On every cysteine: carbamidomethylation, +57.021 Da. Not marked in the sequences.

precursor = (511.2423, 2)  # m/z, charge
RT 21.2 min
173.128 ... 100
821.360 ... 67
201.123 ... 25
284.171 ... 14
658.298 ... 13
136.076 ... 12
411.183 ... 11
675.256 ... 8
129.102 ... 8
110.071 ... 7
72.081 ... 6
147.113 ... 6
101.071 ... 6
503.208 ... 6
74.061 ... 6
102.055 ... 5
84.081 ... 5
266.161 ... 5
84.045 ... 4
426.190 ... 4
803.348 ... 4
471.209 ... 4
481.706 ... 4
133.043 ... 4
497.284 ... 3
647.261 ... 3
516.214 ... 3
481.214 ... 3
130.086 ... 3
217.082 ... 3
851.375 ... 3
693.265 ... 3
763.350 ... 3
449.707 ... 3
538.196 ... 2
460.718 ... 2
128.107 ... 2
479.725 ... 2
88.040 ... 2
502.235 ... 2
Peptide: TVYCN[Deamidated]VHK
Posterior probability: 95%
Calculated monoisotopic mass: 1020.4699 Da
Error: +0.2 ppm
Matched intensity: 80%
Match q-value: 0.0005
Measured neutral mass: 1020.470 Da
Interpreted peaks:
72.081	immonium V
74.061	a1
84.081	immonium K-NH3
110.071	immonium H
129.102	y1-H2O
130.086	y1-NH3
133.043	immonium C(cam)
136.076	immonium Y
147.113	y1
173.128	a2
201.123	b2
266.161	y2-H2O
284.171	y2
411.183	y6++
460.718	y7++
502.235	precursor-H2O++
538.196	internal VYCN[Deamidated]
658.298	y5
821.360	y6

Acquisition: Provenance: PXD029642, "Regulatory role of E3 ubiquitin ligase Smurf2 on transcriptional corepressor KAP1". Sample species: Homo sapiens. Sample conditions: strain: HEK293T; material: cells; genotype: FLAG-KAP1 overexpression. The sample was digested using trypsin. Spectra were recorded on Q Exactive using HCD fragmentation.